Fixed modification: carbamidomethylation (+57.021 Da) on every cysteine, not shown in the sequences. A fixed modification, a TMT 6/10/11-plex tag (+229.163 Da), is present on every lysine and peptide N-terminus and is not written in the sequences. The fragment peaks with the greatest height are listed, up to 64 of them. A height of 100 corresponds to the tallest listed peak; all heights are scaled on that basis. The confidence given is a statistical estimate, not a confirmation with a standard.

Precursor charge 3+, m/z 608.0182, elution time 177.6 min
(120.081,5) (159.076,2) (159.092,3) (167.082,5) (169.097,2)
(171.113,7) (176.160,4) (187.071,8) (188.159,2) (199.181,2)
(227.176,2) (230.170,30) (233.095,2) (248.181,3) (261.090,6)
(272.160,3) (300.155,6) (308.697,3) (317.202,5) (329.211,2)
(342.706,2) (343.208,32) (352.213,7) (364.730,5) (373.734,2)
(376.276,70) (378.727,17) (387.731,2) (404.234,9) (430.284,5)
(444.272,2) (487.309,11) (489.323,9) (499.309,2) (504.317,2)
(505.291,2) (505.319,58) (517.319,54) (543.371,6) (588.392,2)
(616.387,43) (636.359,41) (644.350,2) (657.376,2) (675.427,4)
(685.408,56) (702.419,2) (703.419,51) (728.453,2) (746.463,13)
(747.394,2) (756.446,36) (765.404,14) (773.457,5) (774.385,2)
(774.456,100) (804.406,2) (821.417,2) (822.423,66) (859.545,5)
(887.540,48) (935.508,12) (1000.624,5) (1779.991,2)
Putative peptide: SSLVSALLGEMEK (99%)
Precursor mass error: +0.2 ppm
Bond coverage: 12 of 12
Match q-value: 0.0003
Source protein: ATP-binding cassette sub-family C member 3 (ABCC3, O15438)
Residues whose order the peaks leave open: none
Peaks accounted for: 159.08: internal SA, 171.11: internal LG, 187.07: internal GE, 199.18: internal LL-CO, 227.18: internal LL, 230.17: tag ion, 233.10: internal EM-CO, 261.09: internal EM, 272.16: internal SAL, 300.16: internal LGE, 317.20: b(1), 376.28: y(1), 404.23: b(2), 487.31: y(2)-H2O, 489.32: a(3), 499.31: b(3)-H2O, 505.32: y(2), 517.32: b(3), 588.39: a(4), 616.39: b(4), 636.36: y(3), 675.43: a(5), 685.41: b(5)-H2O, 703.42: b(5), 746.46: a(6), 747.39: y(4)-H2O, 756.45: b(6)-H2O, 765.40: y(4), 774.46: b(6), 804.41: y(5)-H2O, 822.42: y(5), 859.55: a(7), 887.54: b(7), 935.51: y(6), 1000.62: b(8)

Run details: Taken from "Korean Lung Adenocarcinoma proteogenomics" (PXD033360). The sample is from Homo sapiens. Conditions of this sample: material: lung tissue; clinical group: never-smoker lung adenocarcinoma without EGFR or ALK alteration; extract: tryptic peptides, high-pH reversed-phase fraction, global proteome; fraction: 22. Digested with trypsin. Instrument: Q Exactive (fragmentation by HCD).